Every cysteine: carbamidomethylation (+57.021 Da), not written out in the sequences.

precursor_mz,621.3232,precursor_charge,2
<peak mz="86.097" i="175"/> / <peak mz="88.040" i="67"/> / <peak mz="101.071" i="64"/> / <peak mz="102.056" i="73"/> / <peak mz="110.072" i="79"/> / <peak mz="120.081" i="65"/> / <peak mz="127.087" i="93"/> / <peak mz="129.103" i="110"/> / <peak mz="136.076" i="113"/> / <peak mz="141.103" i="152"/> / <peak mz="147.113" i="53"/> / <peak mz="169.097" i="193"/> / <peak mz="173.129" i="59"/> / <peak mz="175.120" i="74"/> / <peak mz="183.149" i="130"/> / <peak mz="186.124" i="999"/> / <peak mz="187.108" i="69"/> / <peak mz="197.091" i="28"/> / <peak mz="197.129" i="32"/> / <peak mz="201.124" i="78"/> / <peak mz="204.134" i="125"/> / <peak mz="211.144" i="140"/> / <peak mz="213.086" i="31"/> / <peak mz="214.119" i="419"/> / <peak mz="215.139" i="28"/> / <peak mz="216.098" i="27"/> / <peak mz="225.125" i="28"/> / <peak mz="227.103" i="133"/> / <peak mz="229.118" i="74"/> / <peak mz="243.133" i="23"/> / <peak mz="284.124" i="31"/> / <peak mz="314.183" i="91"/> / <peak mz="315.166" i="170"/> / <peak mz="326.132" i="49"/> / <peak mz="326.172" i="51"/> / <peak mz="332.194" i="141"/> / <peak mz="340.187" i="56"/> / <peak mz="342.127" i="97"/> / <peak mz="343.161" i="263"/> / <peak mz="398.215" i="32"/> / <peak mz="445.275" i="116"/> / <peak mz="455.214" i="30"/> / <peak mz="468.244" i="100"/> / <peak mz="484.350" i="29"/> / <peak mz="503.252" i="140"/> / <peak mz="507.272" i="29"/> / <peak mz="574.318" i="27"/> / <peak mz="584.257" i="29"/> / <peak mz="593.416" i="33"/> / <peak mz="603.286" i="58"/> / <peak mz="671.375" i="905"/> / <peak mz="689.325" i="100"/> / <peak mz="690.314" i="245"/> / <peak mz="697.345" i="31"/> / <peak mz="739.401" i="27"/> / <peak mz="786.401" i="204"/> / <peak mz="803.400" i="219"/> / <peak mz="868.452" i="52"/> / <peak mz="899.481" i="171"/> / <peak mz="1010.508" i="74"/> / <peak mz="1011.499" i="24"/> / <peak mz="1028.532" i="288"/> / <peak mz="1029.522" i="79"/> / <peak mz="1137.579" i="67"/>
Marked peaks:
imm(L/I): 86.10
imm(D): 88.04
imm(Q): 101.07
imm(E): 102.06
y_1+: 175.12
a_2+: 201.12
b_2+: 229.12
b_3+: 326.17
y_10++: 507.27
y_6+: 603.29
y_7+: 690.31
y_8+: 803.40
Shortlist:
  LDPIISGGGQER	0.90
Modified residues: none
Molecular formula: C52H88N16O19
Theoretical neutral mass: 1240.6412 Da
Precursor mass error: -7.5 ppm
Backbone bonds with an ion: 6 of 11
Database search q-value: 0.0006
Protein's organism: Sordaria macrospora
Stretches of unproven order: L1-D2, G7-E11

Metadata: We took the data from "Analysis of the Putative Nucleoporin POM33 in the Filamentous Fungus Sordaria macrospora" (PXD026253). The sample is from Sordaria macrospora. Recorded for this sample: material: mycelium; medium: biomalt maize medium (BMM), liquid; time: 3 days growth; extract: anti-TagRFP-T pulldown, in-gel tryptic digest. The sample was digested using trypsin. What were the spectra measured on? Q Exactive HF. Fragments with a clear isotope pattern were recalculated as singly charged ions.